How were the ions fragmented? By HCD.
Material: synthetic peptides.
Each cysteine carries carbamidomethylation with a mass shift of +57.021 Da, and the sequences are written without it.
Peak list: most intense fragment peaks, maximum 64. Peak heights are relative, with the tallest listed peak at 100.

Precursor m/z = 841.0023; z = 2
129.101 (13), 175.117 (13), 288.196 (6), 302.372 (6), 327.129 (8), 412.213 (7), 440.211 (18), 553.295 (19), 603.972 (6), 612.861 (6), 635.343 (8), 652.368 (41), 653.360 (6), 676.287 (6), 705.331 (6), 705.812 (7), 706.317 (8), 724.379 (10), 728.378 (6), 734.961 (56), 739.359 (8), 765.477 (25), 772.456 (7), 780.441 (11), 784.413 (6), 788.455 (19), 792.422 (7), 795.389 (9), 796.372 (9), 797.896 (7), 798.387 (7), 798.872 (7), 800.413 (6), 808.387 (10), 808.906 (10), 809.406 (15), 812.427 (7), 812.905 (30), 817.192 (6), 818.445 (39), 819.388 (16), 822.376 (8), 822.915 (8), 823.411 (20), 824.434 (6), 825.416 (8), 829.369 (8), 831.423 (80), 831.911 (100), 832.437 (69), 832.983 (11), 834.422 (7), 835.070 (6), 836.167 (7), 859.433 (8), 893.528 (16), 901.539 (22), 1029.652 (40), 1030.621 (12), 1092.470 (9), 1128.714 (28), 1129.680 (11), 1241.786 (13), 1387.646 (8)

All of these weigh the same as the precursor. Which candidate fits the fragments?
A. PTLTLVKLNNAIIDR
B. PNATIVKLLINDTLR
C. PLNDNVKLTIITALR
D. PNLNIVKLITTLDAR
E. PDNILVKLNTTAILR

Choice E (PDNILVKLNTTAILR). b and y ions matched in the spectrum: 1 for A, 1 for B, 3 for C, 3 for D and 12 for E.

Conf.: 0.99
Annotation:
y1: 175.117
y2: 288.196
y7: 788.455
y8: 901.539
y9: 1029.652
y10: 1128.714
y11: 1241.786
y13++: 734.961
b3: 327.129
b4: 440.211
b5: 553.295
b6: 652.368
b8: 893.528
b6-NH3: 635.343